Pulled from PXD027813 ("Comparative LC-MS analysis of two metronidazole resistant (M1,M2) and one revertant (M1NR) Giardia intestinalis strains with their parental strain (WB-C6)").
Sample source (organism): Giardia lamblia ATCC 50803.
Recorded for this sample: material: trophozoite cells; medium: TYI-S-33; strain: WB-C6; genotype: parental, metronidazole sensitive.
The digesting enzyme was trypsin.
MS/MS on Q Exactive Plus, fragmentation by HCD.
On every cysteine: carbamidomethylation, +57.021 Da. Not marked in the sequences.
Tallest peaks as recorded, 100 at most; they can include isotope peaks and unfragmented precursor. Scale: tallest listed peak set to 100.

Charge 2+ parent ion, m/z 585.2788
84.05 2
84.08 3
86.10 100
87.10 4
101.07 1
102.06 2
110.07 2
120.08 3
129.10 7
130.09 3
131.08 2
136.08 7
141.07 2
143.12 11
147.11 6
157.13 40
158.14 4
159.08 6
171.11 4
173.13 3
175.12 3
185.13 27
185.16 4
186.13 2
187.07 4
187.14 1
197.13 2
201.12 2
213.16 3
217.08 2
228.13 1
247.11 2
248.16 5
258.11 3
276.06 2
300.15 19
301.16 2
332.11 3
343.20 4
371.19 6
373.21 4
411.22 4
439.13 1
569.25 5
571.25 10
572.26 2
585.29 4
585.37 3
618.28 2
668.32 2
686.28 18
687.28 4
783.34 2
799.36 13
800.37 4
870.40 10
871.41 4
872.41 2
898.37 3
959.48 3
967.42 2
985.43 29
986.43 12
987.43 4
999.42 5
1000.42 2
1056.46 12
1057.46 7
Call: LADAIDCYTK
Confidence: confident, 99%
Other contenders: n/a
Modified residues: only the fixed ones | Monoisotopic mass: 1168.5434 Da | Precursor mass error: -0.3 ppm | Matched intensity: 81% | Bond coverage: 9 of 9 | Protein: Stress-induced-phosphoprotein 1 (GL50803_0027310, A8BX22) | Taxon: Giardia intestinalis | Precursor neutral mass: 1168.543 Da
Ions assigned: 84.08 (imm K-NH3), 86.10 (imm L/I), 87.10 (imm L/I 13C), 129.10 (y1-H2O), 130.09 (y1-NH3), 136.08 (imm Y), 147.11 (y1), 157.13 (a2), 158.14 (a2 13C), 159.08 (int AD-CO), 185.13 (b2), 186.13 (b2 13C), 187.07 (int AD), 248.16 (y2), 258.11 (int ADA), 276.06 (int DC), 300.15 (b3), 301.16 (b3 13C), 343.20 (a4), 371.19 (b4), 411.22 (y3), 439.13 (int DCY), 571.25 (y4), 572.26 (y4 13C), 686.28 (y5), 687.28 (y5 13C), 799.36 (y6), 800.37 (y6 13C), 870.40 (y7), 871.41 (y7 13C), 967.42 (y8-H2O), 985.43 (y8), 986.43 (y8 13C), 987.43 (y8 13C2), 1056.46 (y9), 1057.46 (y9 13C)